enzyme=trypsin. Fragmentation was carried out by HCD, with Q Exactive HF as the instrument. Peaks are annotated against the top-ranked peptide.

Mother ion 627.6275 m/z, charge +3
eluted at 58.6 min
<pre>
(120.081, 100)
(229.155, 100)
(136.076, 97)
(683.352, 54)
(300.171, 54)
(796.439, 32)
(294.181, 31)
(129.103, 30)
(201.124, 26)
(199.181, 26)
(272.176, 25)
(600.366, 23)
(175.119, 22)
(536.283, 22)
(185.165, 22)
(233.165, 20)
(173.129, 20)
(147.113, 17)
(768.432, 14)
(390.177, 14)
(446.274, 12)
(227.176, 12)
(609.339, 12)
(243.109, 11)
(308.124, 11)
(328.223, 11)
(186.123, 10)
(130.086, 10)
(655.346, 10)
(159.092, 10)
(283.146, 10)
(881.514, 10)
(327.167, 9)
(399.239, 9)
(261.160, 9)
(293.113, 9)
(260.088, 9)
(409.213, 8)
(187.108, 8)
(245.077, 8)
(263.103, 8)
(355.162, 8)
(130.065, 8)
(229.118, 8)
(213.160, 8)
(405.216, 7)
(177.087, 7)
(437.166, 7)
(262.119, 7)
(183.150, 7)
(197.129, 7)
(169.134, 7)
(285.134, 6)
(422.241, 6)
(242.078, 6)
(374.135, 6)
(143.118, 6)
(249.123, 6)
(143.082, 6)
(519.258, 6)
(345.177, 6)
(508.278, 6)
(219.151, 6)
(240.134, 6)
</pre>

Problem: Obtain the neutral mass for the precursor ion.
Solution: A neutral mass of 1879.861 Da follows from (m/z − 1.00728) × 3.

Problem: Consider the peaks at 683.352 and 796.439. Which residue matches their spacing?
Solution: The distance between the peaks is 113.087, which fits the residue mass of leucine or isoleucine (L/I), 113.084.

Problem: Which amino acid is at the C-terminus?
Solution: Lysine (K)

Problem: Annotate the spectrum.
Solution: {"120.081": "imm. F", "129.103": "y1-H2O", "130.086": "y1-NH3", "136.076": "imm. Y", "147.113": "y1", "294.181": "y2", "308.124": "b3", "390.177": "int FNQ", "405.216": "y3-NH3", "422.241": "y3", "437.166": "b4", "519.258": "y4-NH3", "536.283": "y4", "683.352": "y5", "796.439": "y6"}

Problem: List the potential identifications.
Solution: SGYEFDEGSIIFNQFK
Confidence: high, 99%

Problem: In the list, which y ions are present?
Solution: y1, y2, y3, y4, y5 and y6.

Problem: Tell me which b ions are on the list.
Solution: b3 and b4.

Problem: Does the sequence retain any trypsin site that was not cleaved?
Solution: No, none.

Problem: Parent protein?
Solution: ATP synthase F(1) complex subunit gamma, mitochondrial (Atp5f1c, Q91VR2), residues 176 to 191.